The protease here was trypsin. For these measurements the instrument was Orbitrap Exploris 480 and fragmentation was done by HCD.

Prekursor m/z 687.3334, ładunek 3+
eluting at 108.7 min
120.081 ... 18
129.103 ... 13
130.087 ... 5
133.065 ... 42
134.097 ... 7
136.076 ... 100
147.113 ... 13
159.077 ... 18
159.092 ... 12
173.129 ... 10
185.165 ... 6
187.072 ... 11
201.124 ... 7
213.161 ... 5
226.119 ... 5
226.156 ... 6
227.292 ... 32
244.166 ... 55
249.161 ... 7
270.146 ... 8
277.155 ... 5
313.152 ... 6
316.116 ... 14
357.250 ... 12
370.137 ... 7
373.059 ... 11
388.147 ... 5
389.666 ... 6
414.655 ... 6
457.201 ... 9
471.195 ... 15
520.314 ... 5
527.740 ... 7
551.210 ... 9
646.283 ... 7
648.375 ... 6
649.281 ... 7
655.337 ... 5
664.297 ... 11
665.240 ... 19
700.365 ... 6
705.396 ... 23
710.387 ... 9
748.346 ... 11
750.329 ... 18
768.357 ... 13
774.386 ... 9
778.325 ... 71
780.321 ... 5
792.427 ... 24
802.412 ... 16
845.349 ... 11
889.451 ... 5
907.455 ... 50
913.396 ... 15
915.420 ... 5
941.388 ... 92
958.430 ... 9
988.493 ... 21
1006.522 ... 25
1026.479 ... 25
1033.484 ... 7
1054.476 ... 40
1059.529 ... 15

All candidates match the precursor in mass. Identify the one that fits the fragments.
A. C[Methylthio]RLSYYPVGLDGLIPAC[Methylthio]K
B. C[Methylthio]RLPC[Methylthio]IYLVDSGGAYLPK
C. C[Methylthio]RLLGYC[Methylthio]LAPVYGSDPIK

The answer is B, C[Methylthio]RLPC[Methylthio]IYLVDSGGAYLPK. Matching the b and y ions to the spectrum gives 1 for A, 16 for B and 2 for C.

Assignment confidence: firm, 99%
Assigned peaks: [(129.103, "y1-H2O+"), (130.087, "y1-NH3+"), (136.076, "Imm-Y"), (147.113, "y1+"), (185.165, "LV-CO internal"), (213.161, "LV internal"), (226.156, "y2-H2O+"), (244.166, "y2+"), (249.161, "IY-CO internal"), (277.155, "IY internal"), (357.250, "y3+"), (389.666, "b6++"), (471.195, "b7++"), (520.314, "y4+"), (527.740, "b8++"), (648.375, "y6+"), (665.240, "b5+"), (705.396, "y7+"), (750.329, "a6+"), (778.325, "b6+"), (792.427, "y8+"), (889.451, "y9-H2O+"), (907.455, "y9+"), (913.396, "a7+"), (941.388, "b7+"), (1006.522, "y10+"), (1026.479, "a8+"), (1054.476, "b8+")]